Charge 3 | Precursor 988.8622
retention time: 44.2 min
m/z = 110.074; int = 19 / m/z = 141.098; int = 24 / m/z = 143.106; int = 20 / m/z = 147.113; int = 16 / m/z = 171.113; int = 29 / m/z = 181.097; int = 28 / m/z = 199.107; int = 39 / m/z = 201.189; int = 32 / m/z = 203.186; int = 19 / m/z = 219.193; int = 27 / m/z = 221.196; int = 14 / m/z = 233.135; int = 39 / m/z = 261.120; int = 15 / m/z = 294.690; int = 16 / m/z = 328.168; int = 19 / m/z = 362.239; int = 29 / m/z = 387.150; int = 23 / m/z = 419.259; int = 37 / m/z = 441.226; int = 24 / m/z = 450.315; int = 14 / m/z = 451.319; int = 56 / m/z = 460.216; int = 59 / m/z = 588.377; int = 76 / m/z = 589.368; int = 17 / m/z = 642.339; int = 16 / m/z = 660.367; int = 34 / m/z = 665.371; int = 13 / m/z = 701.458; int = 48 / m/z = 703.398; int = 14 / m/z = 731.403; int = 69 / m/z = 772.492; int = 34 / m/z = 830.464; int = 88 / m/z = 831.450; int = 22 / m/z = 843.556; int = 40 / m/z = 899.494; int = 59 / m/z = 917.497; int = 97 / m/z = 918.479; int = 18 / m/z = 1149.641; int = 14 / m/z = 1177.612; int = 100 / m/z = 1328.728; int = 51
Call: (+304.21)-GGPGSAVSPYPTFNPSSDVAALHK(+304.21), confident
Mods: an iTRAQ 8-plex tag on the N-terminus and an iTRAQ 8-plex tag on K24
Chemical formula: C119[13C]14H206N34[15N]2O40
Calculated monoisotopic mass: 2963.5602 Da
Error: +1.5 ppm
Share of listed intensity explained: 74%
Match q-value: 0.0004
Protein match: Annexin A1 (ANXA1, P04083)
Location: 30-53
Measured neutral mass: 2963.565 Da
Residues whose order the peaks leave open: P3-S5, P9-Y10, P11-N14, P15-A20
Identified fragments: 110.074 imm. H, 171.113 AV internal, 181.097 PT-H2O internal, 199.107 PT internal, 261.120 PY internal, 294.690 y2^2, 362.239 b1, 387.150 PSSD internal, 419.259 b2, 451.319 y1, 460.216 PTFN internal, 588.377 y2, 642.339 b5-H2O, 660.367 b5, 701.458 y3, 703.398 a6, 731.403 b6, 772.492 y4, 830.464 b7, 899.494 b8-H2O, 917.497 b8, 1177.612 b10, 1328.728 y10

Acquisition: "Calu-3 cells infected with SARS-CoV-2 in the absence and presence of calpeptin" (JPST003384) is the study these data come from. The sample is from Homo sapiens. Proteins were proteolysed with trypsin. Note that the instrument was TripleTOF 5600.